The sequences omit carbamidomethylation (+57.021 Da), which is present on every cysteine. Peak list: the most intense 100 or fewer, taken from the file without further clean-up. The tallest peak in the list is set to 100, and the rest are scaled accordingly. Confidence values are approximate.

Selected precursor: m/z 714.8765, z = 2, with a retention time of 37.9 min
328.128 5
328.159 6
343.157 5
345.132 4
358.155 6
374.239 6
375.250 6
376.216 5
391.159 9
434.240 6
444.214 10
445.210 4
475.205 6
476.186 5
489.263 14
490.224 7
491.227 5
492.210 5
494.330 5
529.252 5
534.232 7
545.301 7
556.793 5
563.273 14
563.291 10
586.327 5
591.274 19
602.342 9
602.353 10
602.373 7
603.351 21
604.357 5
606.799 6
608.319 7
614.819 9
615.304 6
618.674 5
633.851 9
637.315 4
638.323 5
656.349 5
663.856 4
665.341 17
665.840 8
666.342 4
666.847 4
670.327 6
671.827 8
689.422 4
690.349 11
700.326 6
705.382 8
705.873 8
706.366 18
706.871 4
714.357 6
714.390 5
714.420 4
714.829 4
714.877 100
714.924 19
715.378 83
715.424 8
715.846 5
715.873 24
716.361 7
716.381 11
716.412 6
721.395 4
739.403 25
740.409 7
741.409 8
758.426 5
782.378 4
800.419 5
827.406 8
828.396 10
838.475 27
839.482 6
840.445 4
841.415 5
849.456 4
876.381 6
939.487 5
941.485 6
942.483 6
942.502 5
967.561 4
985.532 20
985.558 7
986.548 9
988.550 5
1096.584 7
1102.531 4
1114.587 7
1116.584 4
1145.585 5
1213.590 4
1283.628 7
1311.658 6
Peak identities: 374.239: y3 | 489.263: y4 | 602.353: y5 | 739.403: y6 | 838.475: y7 | 985.558: y8 | 1114.587: y9 | 614.819: y10++ | 665.341: y11++ | 444.214: b4 | 591.274: b5 | 690.349: b6 | 827.406: b7 | 1096.584: y9-H2O | 1311.658: y11-H2O | 656.349: y11-H2O++ | 705.873: precursor-H2O++ | 706.366: precursor-NH3++ | 714.877: precursor++ | 391.159: internal NEF | 492.210: internal TNEF | 665.840: y11++ isotope | 666.342: y11++ 2nd isotope | 666.847: y11++ 3rd isotope | 706.871: precursor-NH3++ isotope | 715.378: precursor++ isotope | 715.873: precursor++ 2nd isotope | 716.381: precursor++ 3rd isotope | 740.409: y6 isotope | 839.482: y7 isotope
Candidate sequences:
1. VTNEFVHIN(+0.98)NLK (prob. 0.99)
Modified residues: deamidation on N9 | Molecular formula: C64H101N17O20 | Calculated monoisotopic mass: 1427.7409 Da | Error: -1.7 ppm | Intensity explained: 51% | Bonds covered: 9 of 11 | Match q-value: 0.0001 | Protein match: Serine/threonine-protein phosphatase 6 catalytic subunit (PPP6C, O00743) | Position in protein: 220-231 | Species: Homo sapiens | Neutral mass: 1427.738 Da

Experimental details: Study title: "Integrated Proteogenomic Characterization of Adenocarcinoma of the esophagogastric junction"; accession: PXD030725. The sample comes from Homo sapiens. Experimental condition: material: esophagogastric junction tissue. For digestion, trypsin was used. Data acquired on autoflex.